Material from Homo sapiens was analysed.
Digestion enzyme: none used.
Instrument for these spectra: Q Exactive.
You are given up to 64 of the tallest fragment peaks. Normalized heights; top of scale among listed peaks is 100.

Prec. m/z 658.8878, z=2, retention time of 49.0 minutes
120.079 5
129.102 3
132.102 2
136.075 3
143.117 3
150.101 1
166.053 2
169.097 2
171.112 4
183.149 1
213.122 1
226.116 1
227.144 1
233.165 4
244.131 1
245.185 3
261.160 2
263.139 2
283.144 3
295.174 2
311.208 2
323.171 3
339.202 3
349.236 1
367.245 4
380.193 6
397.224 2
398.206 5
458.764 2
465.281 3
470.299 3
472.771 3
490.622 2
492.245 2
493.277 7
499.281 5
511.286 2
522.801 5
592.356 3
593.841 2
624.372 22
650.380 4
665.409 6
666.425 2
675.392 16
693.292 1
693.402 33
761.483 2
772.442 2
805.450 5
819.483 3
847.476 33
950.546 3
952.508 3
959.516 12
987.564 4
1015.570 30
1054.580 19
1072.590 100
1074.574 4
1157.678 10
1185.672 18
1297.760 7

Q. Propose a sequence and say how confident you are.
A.
1. LPRPAGTPGPAGLL | very strong

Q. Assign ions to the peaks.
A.
  132.10 y1
  245.19 y2
  470.30 y5
  624.37 y7
  367.25 b3
  592.36 b6
  693.40 b7
  847.48 b9
  472.77 b10^2
  1015.57 b11
  1072.59 b12
  1185.67 b13
  593.84 y13-NH3^2
  349.24 b3-H2O
  675.39 b7-H2O
  772.44 b8-H2O
  499.28 b11-H2O^2
  1054.58 b12-H2O
  183.15 a2
  665.41 a7
  819.48 a9
  1157.68 a13
  650.38 p-NH3^2
  143.12 int GL-CO
  169.10 int PA
  171.11 int GL
  323.17 int PGPA
  339.20 int PAGL
  380.19 int PGPAG
  493.28 int PGPAGL

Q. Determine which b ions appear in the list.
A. b3, b6, b7, b9, b10, b11, b12 and b13.